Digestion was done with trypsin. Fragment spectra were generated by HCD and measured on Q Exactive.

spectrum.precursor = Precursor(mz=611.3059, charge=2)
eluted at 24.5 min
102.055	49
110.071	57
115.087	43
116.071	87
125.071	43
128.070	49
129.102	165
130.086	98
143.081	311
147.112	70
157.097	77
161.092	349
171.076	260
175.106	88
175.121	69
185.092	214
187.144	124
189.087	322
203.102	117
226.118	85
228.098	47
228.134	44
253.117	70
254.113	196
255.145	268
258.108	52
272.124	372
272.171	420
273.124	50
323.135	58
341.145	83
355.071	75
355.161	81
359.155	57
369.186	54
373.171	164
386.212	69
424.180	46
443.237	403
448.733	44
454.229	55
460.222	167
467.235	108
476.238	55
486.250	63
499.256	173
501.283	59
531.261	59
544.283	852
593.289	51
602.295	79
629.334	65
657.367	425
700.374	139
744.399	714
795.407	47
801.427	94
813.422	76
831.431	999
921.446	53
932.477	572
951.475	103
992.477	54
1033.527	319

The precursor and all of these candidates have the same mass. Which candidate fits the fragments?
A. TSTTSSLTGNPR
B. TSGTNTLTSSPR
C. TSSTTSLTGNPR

A: TSTTSSLTGNPR. The counts of b and y ions that match are 11 for A, 4 for B and 9 for C.

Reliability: 99%
Peaks accounted for:
m/z 161.09: a2
m/z 171.08: b2-H2O
m/z 175.11: internal TT-CO
m/z 175.12: y1
m/z 185.09: internal TT-H2O
m/z 189.09: b2
m/z 203.10: internal TT
m/z 255.15: y2-NH3
m/z 272.12: b3-H2O
m/z 272.17: y2
m/z 369.19: y3-NH3
m/z 373.17: b4-H2O
m/z 386.21: y3
m/z 443.24: y4
m/z 544.28: y5
m/z 602.30: precursor-H2O^2
m/z 657.37: y6
m/z 744.40: y7
m/z 813.42: y8-H2O
m/z 831.43: y8
m/z 932.48: y9
m/z 1033.53: y10